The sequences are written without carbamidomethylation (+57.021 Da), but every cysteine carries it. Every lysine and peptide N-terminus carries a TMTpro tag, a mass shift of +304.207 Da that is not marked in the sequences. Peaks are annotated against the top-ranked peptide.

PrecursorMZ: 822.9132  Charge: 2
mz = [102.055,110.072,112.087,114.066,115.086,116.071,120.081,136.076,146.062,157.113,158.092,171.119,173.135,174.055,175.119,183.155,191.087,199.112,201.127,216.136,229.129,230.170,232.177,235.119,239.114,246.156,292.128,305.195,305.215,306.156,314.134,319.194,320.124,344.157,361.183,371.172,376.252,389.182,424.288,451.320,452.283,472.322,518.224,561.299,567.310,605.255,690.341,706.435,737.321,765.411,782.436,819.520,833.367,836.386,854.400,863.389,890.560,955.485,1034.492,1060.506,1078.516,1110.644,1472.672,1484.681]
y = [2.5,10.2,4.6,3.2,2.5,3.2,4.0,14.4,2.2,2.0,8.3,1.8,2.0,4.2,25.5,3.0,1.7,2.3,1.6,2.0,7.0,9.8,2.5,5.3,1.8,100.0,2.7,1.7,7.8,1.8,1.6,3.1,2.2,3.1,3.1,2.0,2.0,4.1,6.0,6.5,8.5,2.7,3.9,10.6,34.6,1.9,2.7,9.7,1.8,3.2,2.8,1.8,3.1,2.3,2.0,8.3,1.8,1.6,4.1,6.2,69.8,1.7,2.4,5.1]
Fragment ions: 175.119 y1+, 246.156 y2+, 361.183 y3+, 561.299 y5+, 690.341 y6+, 1078.516 y9+, 452.283 b1+, 567.310 b2+, 765.411 b4+, 955.485 b5+, 158.092 y1-NH3+, 229.129 y2-NH3+, 344.157 y3-NH3+, 863.389 y7-NH3+, 1060.506 y9-H2O+, 424.288 a1+, 292.128 int(TW[Trp->Kynurenin]), 314.134 int(DPT), 320.124 int(W[Trp->Kynurenin]E), 371.172 int(PTW[Trp->Kynurenin]-H2O), 389.182 int(PTW[Trp->Kynurenin]), 518.224 int(PTW[Trp->Kynurenin]E), 605.255 int(PTW[Trp->Kynurenin]ES), 102.055 imm(E), 112.087 imm(R-NH3), 120.081 imm(F), 305.215 whole tag
Peptide matches:
1. FDPTW[Trp->Kynurenin]ESLDAR	probable, 90%
Modified residues: oxidation to kynurenine on W5
Chemical formula: C67[13C]7H110N16[15N]2O24
Theoretical neutral mass: 1643.8116 Da
Precursor mass error: +0.2 ppm
Share of listed intensity explained: 72%
Cleavages seen: 8 of 10
Source protein: Plasma alpha-L-fucosidase (FUCA2, Q9BTY2)
Order not shown by the fragments: P3-T4, S7-L8

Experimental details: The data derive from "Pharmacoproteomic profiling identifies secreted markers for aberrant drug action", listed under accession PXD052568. Sample origin: Homo sapiens. Conditions of this sample: strain: HepaRG. Digestion protease: trypsin.